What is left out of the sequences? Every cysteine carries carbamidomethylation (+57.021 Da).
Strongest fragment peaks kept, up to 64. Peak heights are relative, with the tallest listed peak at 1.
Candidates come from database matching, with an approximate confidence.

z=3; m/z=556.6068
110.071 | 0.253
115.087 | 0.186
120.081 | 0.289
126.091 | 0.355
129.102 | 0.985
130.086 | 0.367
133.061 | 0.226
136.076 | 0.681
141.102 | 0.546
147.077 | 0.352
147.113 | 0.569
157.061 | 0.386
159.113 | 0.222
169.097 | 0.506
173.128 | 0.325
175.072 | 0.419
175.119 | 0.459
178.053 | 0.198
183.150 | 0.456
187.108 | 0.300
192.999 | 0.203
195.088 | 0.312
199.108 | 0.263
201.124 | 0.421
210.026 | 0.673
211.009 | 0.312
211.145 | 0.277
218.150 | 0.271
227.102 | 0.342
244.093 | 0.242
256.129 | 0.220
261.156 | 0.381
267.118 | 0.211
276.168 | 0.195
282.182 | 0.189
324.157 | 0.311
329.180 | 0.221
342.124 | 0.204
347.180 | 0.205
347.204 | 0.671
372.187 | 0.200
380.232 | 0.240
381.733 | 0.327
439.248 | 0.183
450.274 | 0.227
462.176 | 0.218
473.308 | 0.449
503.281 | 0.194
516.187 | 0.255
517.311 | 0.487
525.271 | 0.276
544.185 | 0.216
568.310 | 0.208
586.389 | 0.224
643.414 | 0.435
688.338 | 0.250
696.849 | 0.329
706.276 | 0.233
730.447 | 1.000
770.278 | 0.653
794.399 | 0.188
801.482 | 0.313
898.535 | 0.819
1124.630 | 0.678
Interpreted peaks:
ion	m/z
y_1	147.113
y_2	218.150
y_5	473.308
y_6	586.389
y_7	643.414
y_8	730.447
y_9	801.482
y_10	898.535
y_12	1124.630
b_5	544.185
b_7	770.278
y_1-H2O	129.102
y_1-NH3	130.086
y_2-NH3	201.124
b_7-CH4SO	706.276
a_2	175.072
a_5	516.187
internal PAS	256.129
internal PEP	324.157
internal ASGL	329.180
internal M[+15.9949]GH	342.124
imm. H	110.071
Top candidate: SN[+0.9840]M[+15.9949]GHPEPASGLAALAK (good, 95%)
Modified residues: deamidation on N2 and oxidation on M3
Chemical formula: C70H114N20O25S
Monoisotopic mass: 1666.7985 Da
Precursor mass error: +0.1 ppm
Share of listed intensity explained: 42%
Bonds covered: 9 of 16
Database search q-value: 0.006
Protein match: Fatty acid synthase (FASN, P49327)
Position in protein: 327-343
Precursor neutral mass: 1666.799 Da
Residues the ladder does not order: S1-H5, P6-E7, A13-L15

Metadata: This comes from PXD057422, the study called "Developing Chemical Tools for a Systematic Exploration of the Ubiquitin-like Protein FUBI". The biological source of the sample is Homo sapiens. Recorded for this sample: strain: HEK293T; material: cell lysate pulldown; extract: neutravidin affinity pulldown. The digest was prepared with trypsin. Measured on Orbitrap Exploris 480. Fragment m/z values are singly charged equivalents where a charge could be assigned, and as recorded otherwise.